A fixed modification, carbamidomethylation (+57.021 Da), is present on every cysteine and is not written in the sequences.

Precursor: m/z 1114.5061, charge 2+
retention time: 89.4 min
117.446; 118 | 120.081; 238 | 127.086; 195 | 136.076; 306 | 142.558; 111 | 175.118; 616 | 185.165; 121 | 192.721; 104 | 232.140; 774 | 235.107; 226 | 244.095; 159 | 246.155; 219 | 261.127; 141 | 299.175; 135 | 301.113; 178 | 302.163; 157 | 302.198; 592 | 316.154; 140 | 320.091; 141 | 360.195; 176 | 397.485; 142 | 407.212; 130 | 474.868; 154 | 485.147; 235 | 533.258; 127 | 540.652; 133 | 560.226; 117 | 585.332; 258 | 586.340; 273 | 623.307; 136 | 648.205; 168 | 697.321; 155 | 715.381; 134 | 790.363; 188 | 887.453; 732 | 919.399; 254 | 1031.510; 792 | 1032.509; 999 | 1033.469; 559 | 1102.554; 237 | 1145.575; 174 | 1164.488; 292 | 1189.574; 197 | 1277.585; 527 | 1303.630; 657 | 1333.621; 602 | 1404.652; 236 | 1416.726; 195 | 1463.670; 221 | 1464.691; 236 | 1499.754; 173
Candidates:
1. QDEEYM[+15.9949]LSAILEAETAGGER, probability 90%
Modifications: oxidation on M6; Elemental formula: C92H146N24O38S; Monoisotopic mass: 2226.9951 Da; Precursor error: +1.2 ppm; Share of listed intensity explained: 29%; Bond coverage: 8 of 19; From protein: CMP/dCMP-type deaminase domain-containing protein (PHATRDRAFT_46623, B7G1W7); Species: Phaeodactylum tricornutum; Precursor neutral mass: 2226.998 Da; Residues the ladder does not order: Q1-D2, E3-M6, S8-A9, A13-E19
Fragment annotation: 136.076 (immonium Y), 175.118 (y1), 244.095 (b2), 485.147 (b4-NH3), 648.205 (b5-NH3), 790.363 (y8), 919.399 (y9), 1032.509 (y10), 1145.575 (y11), 1303.630 (y13), 1416.726 (y14), 1499.754 (y15-CH4SO)

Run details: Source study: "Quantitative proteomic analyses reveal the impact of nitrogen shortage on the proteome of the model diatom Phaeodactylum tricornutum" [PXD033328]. Derived from Phaeodactylum tricornutum. Sample details: strain: Pt1 CCMP2561; material: cells; time: 7 days. The peptides come from proteins digested with trypsin. Note that the data were acquired on Q Exactive HF with HCD fragmentation.